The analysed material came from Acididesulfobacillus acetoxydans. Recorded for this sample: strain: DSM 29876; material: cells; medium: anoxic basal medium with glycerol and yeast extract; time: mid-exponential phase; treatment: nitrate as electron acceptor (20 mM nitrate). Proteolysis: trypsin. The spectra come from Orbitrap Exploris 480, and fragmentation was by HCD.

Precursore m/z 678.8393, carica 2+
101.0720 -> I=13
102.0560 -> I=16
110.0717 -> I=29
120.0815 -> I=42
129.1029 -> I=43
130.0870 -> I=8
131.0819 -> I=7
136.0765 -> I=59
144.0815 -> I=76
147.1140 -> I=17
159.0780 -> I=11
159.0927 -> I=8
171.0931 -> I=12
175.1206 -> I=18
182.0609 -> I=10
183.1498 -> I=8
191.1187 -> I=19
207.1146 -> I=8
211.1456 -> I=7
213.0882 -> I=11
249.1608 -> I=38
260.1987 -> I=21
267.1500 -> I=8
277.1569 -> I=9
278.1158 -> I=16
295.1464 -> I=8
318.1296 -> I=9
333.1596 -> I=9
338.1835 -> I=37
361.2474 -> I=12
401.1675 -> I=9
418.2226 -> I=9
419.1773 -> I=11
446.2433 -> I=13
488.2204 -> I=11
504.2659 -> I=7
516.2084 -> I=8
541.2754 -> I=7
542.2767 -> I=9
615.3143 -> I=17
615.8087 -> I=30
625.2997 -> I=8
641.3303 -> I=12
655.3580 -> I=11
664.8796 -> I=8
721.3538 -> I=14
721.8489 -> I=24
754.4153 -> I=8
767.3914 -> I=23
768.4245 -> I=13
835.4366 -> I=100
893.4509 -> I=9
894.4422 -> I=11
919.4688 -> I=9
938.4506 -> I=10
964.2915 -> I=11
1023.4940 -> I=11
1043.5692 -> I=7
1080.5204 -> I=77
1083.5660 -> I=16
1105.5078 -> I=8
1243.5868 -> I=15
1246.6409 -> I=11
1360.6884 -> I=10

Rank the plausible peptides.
{"IYGGMPLSSFER": "very strong, 99%"}

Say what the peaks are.
- 102.0560: imm E
- 120.0815: imm F
- 136.0765: imm Y
- 175.1206: y1
- 249.1608: a2
- 277.1569: b2
- 278.1158: int. YGG
- 418.2226: y7²⁺
- 625.2997: y5
- 721.3538: y6-NH3
- 835.4366: y7
- 1023.4940: y9
- 1080.5204: y10
- 1243.5868: y11